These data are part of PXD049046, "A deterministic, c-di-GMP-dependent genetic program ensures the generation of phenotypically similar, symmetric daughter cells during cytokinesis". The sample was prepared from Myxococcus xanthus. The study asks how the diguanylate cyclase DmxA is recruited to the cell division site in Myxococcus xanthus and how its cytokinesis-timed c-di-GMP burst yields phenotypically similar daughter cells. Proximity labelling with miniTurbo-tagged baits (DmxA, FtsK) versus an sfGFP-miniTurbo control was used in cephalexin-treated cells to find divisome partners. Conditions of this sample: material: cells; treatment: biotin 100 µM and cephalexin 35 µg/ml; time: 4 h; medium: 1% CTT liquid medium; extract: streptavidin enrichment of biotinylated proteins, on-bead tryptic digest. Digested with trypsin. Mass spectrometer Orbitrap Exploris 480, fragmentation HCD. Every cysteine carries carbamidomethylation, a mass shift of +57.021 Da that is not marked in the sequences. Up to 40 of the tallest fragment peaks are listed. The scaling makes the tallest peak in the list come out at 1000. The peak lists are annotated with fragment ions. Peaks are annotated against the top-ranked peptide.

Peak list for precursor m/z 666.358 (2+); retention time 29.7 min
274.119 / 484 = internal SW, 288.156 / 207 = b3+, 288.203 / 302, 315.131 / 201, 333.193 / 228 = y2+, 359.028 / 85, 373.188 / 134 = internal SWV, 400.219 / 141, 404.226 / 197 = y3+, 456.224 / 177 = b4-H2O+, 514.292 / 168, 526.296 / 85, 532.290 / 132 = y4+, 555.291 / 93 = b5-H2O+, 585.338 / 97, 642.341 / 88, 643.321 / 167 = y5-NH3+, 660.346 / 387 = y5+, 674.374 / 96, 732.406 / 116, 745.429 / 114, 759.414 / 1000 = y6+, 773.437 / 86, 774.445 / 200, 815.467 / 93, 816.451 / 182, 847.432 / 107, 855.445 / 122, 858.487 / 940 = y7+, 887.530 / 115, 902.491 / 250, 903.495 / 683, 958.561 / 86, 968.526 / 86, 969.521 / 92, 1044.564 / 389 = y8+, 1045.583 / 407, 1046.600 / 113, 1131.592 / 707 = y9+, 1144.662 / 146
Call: SLSWVVQQAWK
Estimated confidence: 99%
Elemental formula: C63H94N16O16 | Intensity explained: 55% | Backbone bonds with an ion: 8 of 10 | Species: Myxococcus xanthus | Stretches of unproven order: S1-L2, W10-K11